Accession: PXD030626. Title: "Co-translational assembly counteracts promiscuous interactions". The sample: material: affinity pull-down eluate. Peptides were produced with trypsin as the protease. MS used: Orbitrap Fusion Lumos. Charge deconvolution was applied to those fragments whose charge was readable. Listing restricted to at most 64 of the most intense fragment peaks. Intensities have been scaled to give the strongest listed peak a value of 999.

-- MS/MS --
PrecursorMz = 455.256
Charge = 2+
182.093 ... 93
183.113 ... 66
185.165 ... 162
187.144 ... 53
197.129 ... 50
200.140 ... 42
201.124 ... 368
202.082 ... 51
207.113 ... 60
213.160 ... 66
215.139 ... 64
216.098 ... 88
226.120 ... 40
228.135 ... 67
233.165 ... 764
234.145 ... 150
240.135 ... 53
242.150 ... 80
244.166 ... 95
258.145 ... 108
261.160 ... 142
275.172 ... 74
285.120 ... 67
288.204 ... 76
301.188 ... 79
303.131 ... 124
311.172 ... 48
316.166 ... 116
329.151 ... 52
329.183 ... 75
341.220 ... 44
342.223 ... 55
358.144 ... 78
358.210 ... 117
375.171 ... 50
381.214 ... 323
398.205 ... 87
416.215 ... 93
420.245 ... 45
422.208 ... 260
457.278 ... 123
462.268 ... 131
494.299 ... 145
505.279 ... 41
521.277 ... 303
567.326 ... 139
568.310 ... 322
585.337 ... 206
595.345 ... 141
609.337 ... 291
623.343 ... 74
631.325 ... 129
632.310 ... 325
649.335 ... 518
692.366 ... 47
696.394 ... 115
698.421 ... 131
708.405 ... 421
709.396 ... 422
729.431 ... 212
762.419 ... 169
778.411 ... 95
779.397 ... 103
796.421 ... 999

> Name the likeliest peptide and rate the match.
ISNTLFSK, probability 0.99

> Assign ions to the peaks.
183.113 b2-H2O, 201.124 b2, 234.145 y2, 285.120 SNT-H2O internal, 303.131 SNT internal, 311.172 NTL-H2O internal, 329.183 NTL internal, 381.214 y3, 398.205 b4-H2O, 416.215 b4, 494.299 y4, 595.345 y5, 692.366 y6-NH3, 709.396 y6, 778.411 y7-H2O, 779.397 y7-NH3, 796.421 y7

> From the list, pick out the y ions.
y2, y3, y4, y5, y6 and y7.

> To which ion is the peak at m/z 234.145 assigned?
The peak at m/z 234.145 is y2: the last 2 residues (SK), charge 1+.

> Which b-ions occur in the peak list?
b2 and b4.